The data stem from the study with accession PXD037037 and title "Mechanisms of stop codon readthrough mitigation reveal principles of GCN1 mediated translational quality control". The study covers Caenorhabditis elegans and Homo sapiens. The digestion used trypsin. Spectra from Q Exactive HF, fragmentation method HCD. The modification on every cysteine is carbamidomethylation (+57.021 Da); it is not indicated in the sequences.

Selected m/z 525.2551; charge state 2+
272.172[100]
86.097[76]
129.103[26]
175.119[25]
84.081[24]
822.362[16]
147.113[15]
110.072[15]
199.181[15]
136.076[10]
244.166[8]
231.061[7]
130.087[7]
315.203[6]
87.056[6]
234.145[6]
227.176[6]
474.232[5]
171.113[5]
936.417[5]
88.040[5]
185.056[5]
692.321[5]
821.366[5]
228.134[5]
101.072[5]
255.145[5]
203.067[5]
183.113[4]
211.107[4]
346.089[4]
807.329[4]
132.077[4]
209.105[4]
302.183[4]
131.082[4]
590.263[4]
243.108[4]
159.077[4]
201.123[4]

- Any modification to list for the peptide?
  No modification to report.

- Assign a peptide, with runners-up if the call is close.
  IGNQYSDPR - 99%

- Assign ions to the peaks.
  272.172 = y2; 86.097 = imm. L/I; 175.119 = y1; 136.076 = imm. Y; 87.056 = imm. N; 474.232 = y4; 171.113 = b2; 936.417 = y8; 88.040 = imm. D; 185.056 = int(SD-H2O); 101.072 = imm. Q; 255.145 = y2-NH3; 203.067 = int(SD); 243.108 = int(NQ)

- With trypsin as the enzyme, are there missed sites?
  None present.

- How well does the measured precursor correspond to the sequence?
  The error is +1.8 ppm relative to the theoretical m/z of 525.2542.